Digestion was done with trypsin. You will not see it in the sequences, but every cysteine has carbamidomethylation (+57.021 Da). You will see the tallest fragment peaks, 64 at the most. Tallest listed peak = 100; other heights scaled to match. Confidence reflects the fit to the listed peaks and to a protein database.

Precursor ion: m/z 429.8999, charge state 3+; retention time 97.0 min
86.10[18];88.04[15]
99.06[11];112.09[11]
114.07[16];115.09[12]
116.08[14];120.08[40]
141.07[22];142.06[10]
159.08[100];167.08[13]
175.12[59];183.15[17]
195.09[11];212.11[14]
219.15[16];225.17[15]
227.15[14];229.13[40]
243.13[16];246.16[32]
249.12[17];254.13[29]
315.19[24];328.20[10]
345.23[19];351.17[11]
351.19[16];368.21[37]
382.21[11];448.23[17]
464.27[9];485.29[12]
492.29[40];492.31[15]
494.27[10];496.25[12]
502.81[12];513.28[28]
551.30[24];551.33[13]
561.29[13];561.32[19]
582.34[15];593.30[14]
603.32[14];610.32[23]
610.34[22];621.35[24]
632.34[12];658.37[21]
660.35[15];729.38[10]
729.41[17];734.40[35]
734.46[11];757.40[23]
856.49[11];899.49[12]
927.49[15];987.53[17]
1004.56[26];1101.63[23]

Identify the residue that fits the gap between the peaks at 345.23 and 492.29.
The step is 147.06; phenylalanine (F) has residue mass 147.07 and matches it.

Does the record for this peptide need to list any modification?
None.

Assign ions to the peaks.
120.08  F immonium
159.08  a_2
175.12  y_1
229.13  y_2-NH3
246.16  y_2
328.20  y_3-NH3
345.23  y_3
368.21  internal PNR
492.29  y_4
494.27  y_8-NH3 2+
513.28  internal NRLE
551.30  y_9 2+
603.32  y_5-H2O
621.35  y_5
987.53  y_8-NH3
1004.56  y_8
1101.63  y_9

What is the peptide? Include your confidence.
* DAPNRLEFVAR [95%]

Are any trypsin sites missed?
Cleavage did not occur after R5; the total is 1.

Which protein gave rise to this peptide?
Guanosine polyphosphate pyrophosphohydrolase (AM496_00540, A0ABD4B7M0, Helicobacter pylori), residues 88 to 98 (shared; other genes: 31).